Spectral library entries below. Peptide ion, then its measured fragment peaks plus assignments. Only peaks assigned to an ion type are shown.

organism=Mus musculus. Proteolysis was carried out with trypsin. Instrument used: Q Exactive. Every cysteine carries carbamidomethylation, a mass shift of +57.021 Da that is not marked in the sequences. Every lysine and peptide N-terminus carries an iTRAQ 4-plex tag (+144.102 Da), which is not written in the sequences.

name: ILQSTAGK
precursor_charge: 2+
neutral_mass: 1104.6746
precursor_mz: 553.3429
mass_to_charge: [145.108, 291.215, 607.354, 848.496, 258.193, 348.237, 419.274, 718.387, 520.322, 230.198, 735.411, 371.277, 499.338, 717.399, 216.098, 589.342, 471.342, 830.483, 101.071]
relInt: [1.00, 0.80, 0.61, 0.51, 0.50, 0.48, 0.41, 0.27, 0.26, 0.24, 0.24, 0.17, 0.14, 0.13, 0.06, 0.06, 0.06, 0.05, 0.05]
ann: ["cleaved tag", "y1", "y5", "y7", "b1", "y2", "y3", "y6-NH3", "y4", "a1", "y6", "b2", "b3", "y6-H2O", "int. QS", "y5-H2O", "a3", "y7-H2O", "imm Q"]
Probability: 0.99

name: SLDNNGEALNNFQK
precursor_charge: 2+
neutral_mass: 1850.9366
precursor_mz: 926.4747
mass_to_charge: [291.214, 145.109, 460.251, 232.141, 402.246, 566.341, 945.439, 874.403, 574.297, 204.146, 345.225, 794.430, 857.378, 401.263, 419.274, 680.386, 745.361, 688.338, 120.081, 229.093, 777.401, 928.416, 978.549]
relInt: [1.00, 0.69, 0.61, 0.59, 0.51, 0.36, 0.30, 0.29, 0.29, 0.27, 0.26, 0.25, 0.23, 0.20, 0.19, 0.17, 0.15, 0.13, 0.13, 0.12, 0.12, 0.12, 0.11]
ann: ["y1", "cleaved tag", "b3", "b1", "y2-NH3", "y3", "b8", "b7", "b4", "a1", "b2", "y5", "b7-NH3", "y2-H2O", "y2", "y4", "b6", "b5", "imm F", "int. NN", "y5-NH3", "b8-NH3", "y7"]
Probability: 0.99

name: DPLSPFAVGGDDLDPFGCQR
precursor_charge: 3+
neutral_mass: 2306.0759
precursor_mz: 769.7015
mass_to_charge: [764.349, 120.081, 539.295, 557.305, 872.464, 175.119, 260.136, 520.230, 145.109, 470.273, 801.428, 879.378, 201.123, 217.134, 1336.566, 345.104, 245.128, 298.176, 1107.489, 133.043, 157.097]
relInt: [1.00, 0.40, 0.38, 0.22, 0.22, 0.19, 0.19, 0.18, 0.17, 0.13, 0.13, 0.10, 0.10, 0.10, 0.10, 0.09, 0.08, 0.07, 0.06, 0.05, 0.05]
ann: ["y6", "imm F", "b4-H2O", "b4", "b7", "y1", "b1", "y4", "cleaved tag", "b3", "b6", "y7", "int. LS", "int. PF-CO", "y12", "int. GGDD", "int. PF", "int. PLS", "y9", "imm C(cam)", "int. VG"]
Probability: 0.99

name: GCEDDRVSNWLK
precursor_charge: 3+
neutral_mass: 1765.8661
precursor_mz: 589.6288
mass_to_charge: [291.215, 145.109, 581.330, 606.232, 404.299, 523.815, 159.092, 791.456, 491.205, 721.259, 439.183, 860.332, 174.136, 202.131, 362.162, 783.379, 133.043, 774.429]
relInt: [1.00, 0.30, 0.29, 0.25, 0.22, 0.16, 0.15, 0.15, 0.10, 0.10, 0.08, 0.07, 0.07, 0.06, 0.06, 0.05, 0.04, 0.04]
ann: ["y1", "cleaved tag", "y8 2+", "b4", "y2", "y7 2+", "imm W", "y5", "b3", "b5", "b6 2+", "b6-NH3", "a1", "b1", "b2", "y11 2+", "imm C(cam)", "y5-NH3"]
Probability: 0.99

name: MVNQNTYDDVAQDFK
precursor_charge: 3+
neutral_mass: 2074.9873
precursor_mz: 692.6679
mass_to_charge: [438.283, 291.215, 136.076, 145.108, 617.320, 752.407, 489.262, 553.311, 731.363, 832.412, 276.150, 664.340, 375.219, 814.401, 1225.528, 681.370, 120.081, 394.124, 966.502, 244.093, 461.268, 663.360]
relInt: [1.00, 0.85, 0.59, 0.51, 0.39, 0.36, 0.35, 0.32, 0.31, 0.19, 0.19, 0.19, 0.18, 0.16, 0.15, 0.15, 0.14, 0.12, 0.08, 0.08, 0.08, 0.07]
ann: ["y2", "y1", "imm Y", "cleaved tag", "b4", "y5", "b3", "y3", "b5", "b6", "b1", "y4-NH3", "b2", "b6-H2O", "b9", "y4", "imm F", "int. YDD", "y7", "int. QD", "a3", "y4-H2O"]
Probability: 0.99